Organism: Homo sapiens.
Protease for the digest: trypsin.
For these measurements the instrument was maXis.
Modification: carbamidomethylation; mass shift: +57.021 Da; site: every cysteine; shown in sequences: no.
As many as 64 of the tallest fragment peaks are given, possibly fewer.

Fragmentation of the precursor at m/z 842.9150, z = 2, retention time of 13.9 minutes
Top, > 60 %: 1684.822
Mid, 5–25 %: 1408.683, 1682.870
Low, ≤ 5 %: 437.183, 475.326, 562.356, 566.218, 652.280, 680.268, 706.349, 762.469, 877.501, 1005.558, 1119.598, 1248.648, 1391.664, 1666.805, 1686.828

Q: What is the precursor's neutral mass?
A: Neutral mass: 1683.815 Da; formula: (m/z − 1.00728) × 2.

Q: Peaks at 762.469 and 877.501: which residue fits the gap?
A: The separation is 115.032, consistent with aspartate (D) at residue mass 115.027.

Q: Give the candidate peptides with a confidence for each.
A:
  YICENQDSISSKLK: 99%

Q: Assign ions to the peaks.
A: b3 at 437.183 | y4 at 475.326 | y5 at 562.356 | b4 at 566.218 | a5 at 652.280 | b5 at 680.268 | y7 at 762.469 | y8 at 877.501 | y9 at 1005.558 | y10 at 1119.598 | y11 at 1248.648 | y12-NH3 at 1391.664 | y12 at 1408.683 | precursor at 1684.822

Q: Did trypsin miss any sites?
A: Yes; the enzyme missed 1, after K12.

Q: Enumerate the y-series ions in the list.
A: y4, y5, y7, y8, y9, y10, y11 and y12.